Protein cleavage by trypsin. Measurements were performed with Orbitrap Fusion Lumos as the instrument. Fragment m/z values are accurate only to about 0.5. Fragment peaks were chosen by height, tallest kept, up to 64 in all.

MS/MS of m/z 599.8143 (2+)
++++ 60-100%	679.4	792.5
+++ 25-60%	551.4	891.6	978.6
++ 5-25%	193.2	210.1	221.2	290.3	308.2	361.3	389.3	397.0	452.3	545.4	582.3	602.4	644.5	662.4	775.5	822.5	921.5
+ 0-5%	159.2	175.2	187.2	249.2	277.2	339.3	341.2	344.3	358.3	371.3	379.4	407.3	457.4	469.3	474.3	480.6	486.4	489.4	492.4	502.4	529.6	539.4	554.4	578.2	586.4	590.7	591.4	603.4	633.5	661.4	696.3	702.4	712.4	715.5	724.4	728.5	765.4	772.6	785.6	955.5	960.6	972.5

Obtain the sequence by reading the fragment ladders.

The neutral mass is 1197.614 Da for the 2+ precursor at m/z 599.8143.

y series from the C-terminal end, starting value H2O + H+ (19.018):
y1 175.2: +156.2 = R
y3 452.3: +277.1 = maybe N + Y; order not shown
y4 551.4: +99.1 = V
y5 679.4: +128.0 = K/Q
y6 792.5: +113.1 = L/I
y7 891.6: +99.1 = V
y8 978.6: +87.0 = S
MH+ minus the last y ion: 220.0 = maybe G + Y; order not shown

Beginning at a proton (1.007), read the b ions from the N-terminus:
b2 221.2: +220.2 = maybe G + Y; order not shown
b3 308.2: +87.0 = S
b4 407.3: +99.1 = V

Sequence with mass gaps: <gap 220.2>SVL(K/Q)V<gap 277.1>R. L is written for L/I.

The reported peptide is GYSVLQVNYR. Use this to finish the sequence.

- GY: calculated 220.085, observed 220.2
- NY: calculated 277.106, observed 277.1
Total: 1197.614 Da calculated, 1197.614 Da from the precursor.

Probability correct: 99%
Peak labels: 175.2 is y1; 193.2 is a2; 221.2 is b2; 290.3 is b3-H2O; 308.2 is b3; 389.3 is b4-H2O; 407.3 is b4; 452.3 is y3; 502.4 is b5-H2O; 551.4 is y4; 661.4 is y5-H2O; 662.4 is y5-NH3; 679.4 is y5; 775.5 is y6-NH3; 792.5 is y6; 891.6 is y7; 960.6 is y8-H2O; 978.6 is y8